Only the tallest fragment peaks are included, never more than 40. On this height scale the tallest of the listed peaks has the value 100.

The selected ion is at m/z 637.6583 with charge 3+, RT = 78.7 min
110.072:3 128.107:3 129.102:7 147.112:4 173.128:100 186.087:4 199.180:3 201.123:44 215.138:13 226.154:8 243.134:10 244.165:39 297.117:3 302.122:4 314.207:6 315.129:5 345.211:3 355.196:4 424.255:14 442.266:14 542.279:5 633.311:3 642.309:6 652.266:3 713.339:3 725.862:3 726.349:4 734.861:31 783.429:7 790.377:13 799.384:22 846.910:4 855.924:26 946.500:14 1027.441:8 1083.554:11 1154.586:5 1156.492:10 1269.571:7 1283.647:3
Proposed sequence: SLLEGQEAHYNNLPTPK, probability 0.99
PTMs: none
Calculated monoisotopic mass: 1909.9534 Da
Explained intensity: 89%
Bonds covered: 12 of 16
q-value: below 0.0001
Source protein: Keratin, type I cytoskeletal 19 (Krt19, P19001)
Taxon: Mus musculus
Measured neutral mass: 1909.953 Da
Matched peaks:
- y1, 147.112
- y2, 244.165
- y3, 345.211
- y4, 442.266
- y7, 783.429
- y8, 946.500
- y9, 1083.554
- y9(2+), 542.279
- y10, 1154.586
- y11, 1283.647
- y13(2+), 734.861
- y14(2+), 799.384
- y15(2+), 855.924
- b2, 201.123
- b3, 314.207
- y1-H2O, 129.102
- y2-H2O, 226.154
- y4-H2O, 424.255
- y11-H2O(2+), 633.311
- y13-H2O(2+), 725.862
- y14-H2O(2+), 790.377
- y15-H2O(2+), 846.910
- b13-H2O(2+), 726.349
- a2, 173.128
- internal-GQ, 186.087
- internal-LE-CO, 215.138
- internal-LE, 243.134
- internal-EGQ-H2O, 297.117
- internal-EGQ, 315.129
- immonium H, 110.072

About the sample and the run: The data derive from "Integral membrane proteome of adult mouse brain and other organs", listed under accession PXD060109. The sample derives from Mus musculus. Proteolysis was carried out with trypsin.